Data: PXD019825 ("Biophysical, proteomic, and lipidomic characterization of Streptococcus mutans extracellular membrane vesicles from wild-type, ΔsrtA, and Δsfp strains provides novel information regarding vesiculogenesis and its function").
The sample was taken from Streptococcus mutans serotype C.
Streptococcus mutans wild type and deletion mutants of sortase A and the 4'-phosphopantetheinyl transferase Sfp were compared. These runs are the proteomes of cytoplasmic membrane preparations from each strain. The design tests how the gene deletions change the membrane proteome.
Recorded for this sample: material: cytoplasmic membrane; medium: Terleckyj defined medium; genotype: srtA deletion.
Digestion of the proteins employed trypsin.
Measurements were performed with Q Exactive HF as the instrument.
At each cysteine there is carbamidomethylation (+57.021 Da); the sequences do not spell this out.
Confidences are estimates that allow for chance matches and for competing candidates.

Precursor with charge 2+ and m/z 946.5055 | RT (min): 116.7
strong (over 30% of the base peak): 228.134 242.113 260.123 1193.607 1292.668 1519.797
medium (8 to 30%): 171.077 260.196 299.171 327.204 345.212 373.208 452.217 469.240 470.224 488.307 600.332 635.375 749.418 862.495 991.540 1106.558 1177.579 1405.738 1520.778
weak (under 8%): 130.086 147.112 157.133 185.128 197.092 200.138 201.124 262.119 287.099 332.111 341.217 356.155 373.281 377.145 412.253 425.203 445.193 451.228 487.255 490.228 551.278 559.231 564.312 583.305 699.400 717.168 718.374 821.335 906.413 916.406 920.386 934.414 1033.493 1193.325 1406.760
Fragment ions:
147.112	y1
260.196	y2
373.281	y3
488.307	y4
635.375	y5
749.418	y6
862.495	y7
991.540	y8
1106.558	y9
1193.607	y10
1292.668	y11
1405.738	y12
1519.797	y13
260.123	b3
373.208	b4
487.255	b5
600.332	b6
699.400	b7
130.086	y1-NH3
171.077	b2-H2O
242.113	b3-H2O
469.240	b5-H2O
470.224	b5-NH3
583.305	b6-NH3
345.212	a4
157.133	internal AI-CO
185.128	internal AI
200.138	internal IN-CO
228.134	internal IN
262.119	internal NF
299.171	internal AIN
327.204	internal NLV
332.111	internal SDE
341.217	internal INL
377.145	internal NFD
412.253	internal AINL
445.193	internal SDEI
490.228	internal INFD
Leading candidate: STAINLVSDEINFDILK
P(correct): 99%
Monoisotopic mass: 1890.9939 Da; Intensity explained: 85%; Bond coverage: 14 of 16; Organism: Streptococcus mutans; Measured neutral mass: 1890.996 Da; Residues the ladder does not order: S1-A3